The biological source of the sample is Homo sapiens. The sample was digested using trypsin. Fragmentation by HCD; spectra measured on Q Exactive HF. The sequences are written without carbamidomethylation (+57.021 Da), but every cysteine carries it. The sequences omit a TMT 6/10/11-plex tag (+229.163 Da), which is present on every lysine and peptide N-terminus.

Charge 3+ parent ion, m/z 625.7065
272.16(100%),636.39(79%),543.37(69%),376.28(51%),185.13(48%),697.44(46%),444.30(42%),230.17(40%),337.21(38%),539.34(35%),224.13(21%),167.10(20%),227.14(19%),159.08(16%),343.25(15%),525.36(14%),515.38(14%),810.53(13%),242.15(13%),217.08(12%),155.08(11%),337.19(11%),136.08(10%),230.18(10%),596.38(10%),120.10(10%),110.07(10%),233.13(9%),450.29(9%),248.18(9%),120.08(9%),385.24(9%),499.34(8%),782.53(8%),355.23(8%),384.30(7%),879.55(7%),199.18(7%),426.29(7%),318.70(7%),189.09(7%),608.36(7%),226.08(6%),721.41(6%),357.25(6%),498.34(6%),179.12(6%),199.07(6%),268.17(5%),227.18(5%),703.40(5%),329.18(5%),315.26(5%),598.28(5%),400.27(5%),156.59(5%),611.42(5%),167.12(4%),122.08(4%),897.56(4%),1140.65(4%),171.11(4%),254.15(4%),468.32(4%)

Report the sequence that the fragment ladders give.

Neutral mass 1874.098 Da (precursor m/z 625.7065, 3+).

y ions: C-terminus first, starting mass water plus a proton (19.018):
y1 376.28: +357.26 = K(+229.16)
y2 539.34: +163.06 = Y
y3 636.39: +97.05 = P
From: last y ion; to: whole peptide (MH+); difference: 1238.71 = a gap (residues unknown)

b fragments, read from the N-terminus, starting with one proton (1.007):
b1 343.25: +342.24 = L/I with the terminal +229.16
b2 444.30: +101.05 = T
b3 543.37: +99.07 = V
b5 697.44: +154.07 = a gap consistent with G + P
b6 810.53: +113.09 = L/I
b7 897.56: +87.03 = S
b9 1140.65: +243.09 = a gap consistent with D + Q, or E + N, or G + W

Across the two ladders, b 1140.65 to the complement of y 636.39: 99.07 = V

Combined: LTV<gap 154.07>LS<gap 243.09>VPYK. These steps give only the mass of each gap. L = Leu or Ile.

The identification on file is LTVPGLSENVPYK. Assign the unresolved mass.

PG weighs 154.074, for the gap of 154.07.
EN weighs 243.086, for the gap of 243.09.
The peptide's calculated mass is 1874.092 Da.

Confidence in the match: high
Assignments: 136.08 immonium Y, 155.08 int. PG, 171.11 int. GL, 189.09 int. SE-CO, 199.07 int. SE-H2O, 217.08 int. SE, 230.17 intact tag, 254.15 int. VPG, 268.17 int. PGL, 315.26 a(1)+, 318.70 y(3)++, 343.25 b(1)+, 376.28 y(1)+, 426.29 b(2)-H2O+, 444.30 b(2)+, 515.38 a(3)+, 525.36 b(3)-H2O+, 539.34 y(2)+, 543.37 b(3)+, 598.28 int. PGLSEN, 636.39 y(3)+, 697.44 b(5)+, 782.53 a(6)+, 810.53 b(6)+, 879.55 b(7)-H2O+, 897.56 b(7)+, 1140.65 b(9)+